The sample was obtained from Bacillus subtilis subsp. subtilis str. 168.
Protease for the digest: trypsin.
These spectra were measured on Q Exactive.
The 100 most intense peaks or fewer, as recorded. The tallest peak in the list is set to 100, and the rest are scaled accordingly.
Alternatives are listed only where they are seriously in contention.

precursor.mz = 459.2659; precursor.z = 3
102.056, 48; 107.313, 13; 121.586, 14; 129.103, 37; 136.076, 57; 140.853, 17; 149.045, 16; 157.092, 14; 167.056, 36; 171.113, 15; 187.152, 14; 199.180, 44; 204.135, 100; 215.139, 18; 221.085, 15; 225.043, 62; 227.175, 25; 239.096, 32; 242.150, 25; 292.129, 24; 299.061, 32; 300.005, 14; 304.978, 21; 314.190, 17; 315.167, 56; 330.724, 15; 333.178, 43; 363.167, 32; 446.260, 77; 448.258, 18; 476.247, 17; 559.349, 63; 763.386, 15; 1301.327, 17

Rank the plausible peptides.
LGAYAVELLLEGK [firm]

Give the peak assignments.
204.14,y2+
446.26,y4+
559.35,y5+
136.08,immonium Y
315.17,y3-H2O+
102.06,immonium E
199.18,internal LL-CO
333.18,y3+
129.10,y1-H2O+
363.17,internal GAYA
227.18,internal LL
242.15,b3+
292.13,internal GAY
448.26,a5+
476.25,b5+
171.11,b2+

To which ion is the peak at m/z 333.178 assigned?
The peak at m/z 333.178 is y3+: the last 3 residues (EGK), charge 1+.